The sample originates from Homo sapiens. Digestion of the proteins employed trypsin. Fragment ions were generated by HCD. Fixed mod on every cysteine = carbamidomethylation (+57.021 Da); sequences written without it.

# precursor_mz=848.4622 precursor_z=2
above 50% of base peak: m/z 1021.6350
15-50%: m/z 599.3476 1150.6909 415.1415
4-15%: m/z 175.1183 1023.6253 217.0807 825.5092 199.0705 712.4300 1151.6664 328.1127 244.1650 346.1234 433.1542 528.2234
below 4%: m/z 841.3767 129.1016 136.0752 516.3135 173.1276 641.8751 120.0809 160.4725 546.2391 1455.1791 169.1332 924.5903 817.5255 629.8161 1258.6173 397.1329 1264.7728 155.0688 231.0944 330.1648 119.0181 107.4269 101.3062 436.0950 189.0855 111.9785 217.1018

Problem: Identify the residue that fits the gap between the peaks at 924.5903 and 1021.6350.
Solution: The spacing of 97.0447 matches proline (P), whose residue mass is 97.0528.

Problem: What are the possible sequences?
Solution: DTESLEPVLLPLVDR [99%]

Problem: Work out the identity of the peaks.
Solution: y1 (175.1183), a2 (189.0855), b2-H2O (199.0705), b2 (217.0807), int. TE (231.0944), b3-H2O (328.1127), int. ESL (330.1648), b3 (346.1234), b4-H2O (415.1415), b4 (433.1542), b5-H2O (528.2234), b5 (546.2391), y5 (599.3476), y6 (712.4300), y7 (825.5092), y8 (924.5903), y9 (1021.6350), y10 (1150.6909)

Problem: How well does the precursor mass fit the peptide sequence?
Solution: The calculated m/z equals 848.4618; accordingly, the error equals +0.5 ppm.

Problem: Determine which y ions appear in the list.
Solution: y1, y5, y6, y7, y8, y9 and y10.